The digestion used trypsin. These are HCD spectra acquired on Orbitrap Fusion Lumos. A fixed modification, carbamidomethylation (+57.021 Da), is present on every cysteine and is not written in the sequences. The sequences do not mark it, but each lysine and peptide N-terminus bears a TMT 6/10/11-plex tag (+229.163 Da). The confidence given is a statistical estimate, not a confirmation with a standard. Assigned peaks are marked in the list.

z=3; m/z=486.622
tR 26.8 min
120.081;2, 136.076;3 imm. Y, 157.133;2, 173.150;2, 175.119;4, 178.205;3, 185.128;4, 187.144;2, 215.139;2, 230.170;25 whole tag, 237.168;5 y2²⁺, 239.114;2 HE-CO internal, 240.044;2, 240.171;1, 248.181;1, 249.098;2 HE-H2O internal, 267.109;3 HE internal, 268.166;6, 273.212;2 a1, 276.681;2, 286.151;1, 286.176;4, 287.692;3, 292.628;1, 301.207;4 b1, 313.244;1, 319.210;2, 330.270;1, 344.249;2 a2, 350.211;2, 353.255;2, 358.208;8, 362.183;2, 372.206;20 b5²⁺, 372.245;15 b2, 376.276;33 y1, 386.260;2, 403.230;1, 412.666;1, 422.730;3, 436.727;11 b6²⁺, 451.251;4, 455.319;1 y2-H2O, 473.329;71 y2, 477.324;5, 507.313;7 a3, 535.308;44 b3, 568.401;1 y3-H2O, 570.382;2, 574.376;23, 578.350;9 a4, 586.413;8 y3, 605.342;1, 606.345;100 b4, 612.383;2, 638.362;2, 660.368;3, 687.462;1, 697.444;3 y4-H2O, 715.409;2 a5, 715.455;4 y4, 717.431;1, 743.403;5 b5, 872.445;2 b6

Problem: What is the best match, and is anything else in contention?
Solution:
  AAYAHELPK [0.99]

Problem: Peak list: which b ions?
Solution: b1, b2, b3, b4, b5 and b6.

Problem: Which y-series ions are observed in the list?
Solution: y1, y2, y3 and y4.

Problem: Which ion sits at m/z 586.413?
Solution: mz=586.413; ion=y3; description=the last 3 residues (LPK), charge 1+